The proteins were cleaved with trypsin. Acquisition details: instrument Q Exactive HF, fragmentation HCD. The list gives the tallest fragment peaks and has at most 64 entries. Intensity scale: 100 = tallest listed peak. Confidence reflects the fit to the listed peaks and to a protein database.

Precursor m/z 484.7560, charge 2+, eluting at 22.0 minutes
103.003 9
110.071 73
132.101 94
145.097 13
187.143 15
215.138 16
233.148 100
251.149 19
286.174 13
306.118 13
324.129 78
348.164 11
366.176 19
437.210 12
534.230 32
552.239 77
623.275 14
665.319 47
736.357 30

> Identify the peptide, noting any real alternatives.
{"ADHLDLATL": "high"}

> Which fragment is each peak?
110.071 [Imm-H]; 132.101 [y1]; 215.138 [y2-H2O]; 233.148 [y2]; 251.149 [internal HL]; 286.174 [y3-H2O]; 306.118 [b3-H2O]; 324.129 [b3]; 366.176 [internal DHL]; 437.210 [b4]; 534.230 [b5-H2O]; 552.239 [b5]; 665.319 [b6]; 736.357 [b7]

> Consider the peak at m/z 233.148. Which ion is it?
You are looking at y2 at m/z 233.148, which corresponds to the last 2 residues (TL), charge 1+.

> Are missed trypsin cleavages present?
No.